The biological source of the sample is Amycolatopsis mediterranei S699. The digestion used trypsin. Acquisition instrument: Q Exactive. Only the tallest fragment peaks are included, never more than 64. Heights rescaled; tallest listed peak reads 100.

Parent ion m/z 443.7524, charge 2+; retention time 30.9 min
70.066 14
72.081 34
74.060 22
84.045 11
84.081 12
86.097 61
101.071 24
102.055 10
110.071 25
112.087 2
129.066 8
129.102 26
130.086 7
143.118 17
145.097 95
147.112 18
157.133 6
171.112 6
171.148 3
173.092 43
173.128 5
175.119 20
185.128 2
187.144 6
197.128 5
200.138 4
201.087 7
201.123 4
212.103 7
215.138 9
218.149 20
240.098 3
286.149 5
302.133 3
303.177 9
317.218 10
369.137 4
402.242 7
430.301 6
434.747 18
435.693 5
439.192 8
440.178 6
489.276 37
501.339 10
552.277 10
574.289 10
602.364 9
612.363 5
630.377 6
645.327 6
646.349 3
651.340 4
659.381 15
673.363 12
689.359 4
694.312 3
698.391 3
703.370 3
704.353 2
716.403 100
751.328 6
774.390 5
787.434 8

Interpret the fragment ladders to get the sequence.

Precursor m/z = 443.7524, charge = 2+, neutral mass = 885.490 Da.

Start at 19.018 (water plus a proton) and follow the y series from the C-terminus:
y1 147.112: +128.094 = K
y2 218.149: +71.037 = A
y3 317.218: +99.069 = V
y4 430.301: +113.083 = L/I
y5 501.339: +71.038 = A
y6 630.377: +129.038 = E
MH+ - last y ion: 256.12 = possibly Q + Q

Result: [256.12 Da]EALVAK, incomplete where a mass is shown. L = Leu or Ile.

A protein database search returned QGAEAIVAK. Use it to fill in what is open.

Gap 256.12 -> QGA (256.117)
Calculated mass 885.492 Da; observed 885.490 Da.

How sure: confident
What each peak is: immonium V 72.08; immonium E-18 84.05; immonium K-17 84.08; immonium L/I 86.10; a1 101.07; immonium E 102.06; y1-18 129.10; y1-17 130.09; y1 147.11; y2-18 200.14; y2-17 201.12; y2 218.15; b3-17 240.10; y3 317.22; b4-17 369.14; y4 430.30; prec-18(2+) 434.75; b5-18 439.19; b5-17 440.18; y5 501.34; b6-18 552.28; y6 630.38; b7-18 651.34
Probably mixed in: TAGGLSVQR, 2+, precursor 444.75. Ions: b2 173.09; y1 175.12; y2 303.18; y3 402.24; y4 489.28; y5 602.36; y6 659.38; y7 716.40; y8 787.43